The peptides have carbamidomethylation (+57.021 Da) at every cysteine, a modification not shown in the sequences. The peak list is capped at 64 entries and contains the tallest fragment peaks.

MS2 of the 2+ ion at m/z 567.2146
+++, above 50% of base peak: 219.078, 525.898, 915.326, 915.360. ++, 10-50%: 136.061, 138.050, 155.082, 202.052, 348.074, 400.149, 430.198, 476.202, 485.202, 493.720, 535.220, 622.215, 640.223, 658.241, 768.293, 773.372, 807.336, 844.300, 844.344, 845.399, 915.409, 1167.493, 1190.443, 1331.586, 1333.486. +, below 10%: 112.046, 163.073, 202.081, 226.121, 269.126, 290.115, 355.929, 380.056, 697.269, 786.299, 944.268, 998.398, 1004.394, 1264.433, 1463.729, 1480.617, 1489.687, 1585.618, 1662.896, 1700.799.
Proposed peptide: AM[+15.9949]AWEEHDE
Estimated probability: 0.99
Modified residues: oxidation on M2
Formula: C47H64N12O19S
Calculated monoisotopic mass: 1132.4131 Da
Error: +1.3 ppm
Cleavages seen: 4 of 8
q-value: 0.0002
Protein's organism: Escherichia coli
Neutral mass: 1132.415 Da
Order taken from the database: A1-M2, H7-E9
Ions assigned: b2-CH4SO 155.082, b2 219.078, b3-CH4SO 226.121, b3 290.115, y3 400.149, b4 476.202, precursor-CH4SO²⁺ 535.220, y5-H2O 640.223, y5 658.241, y6 844.300, y7 915.360

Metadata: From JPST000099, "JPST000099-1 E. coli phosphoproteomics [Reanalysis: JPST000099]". The sample under study is from Escherichia coli. The digest was prepared with trypsin. The mass spectrometer used for acquisition was TripleTOF 5600.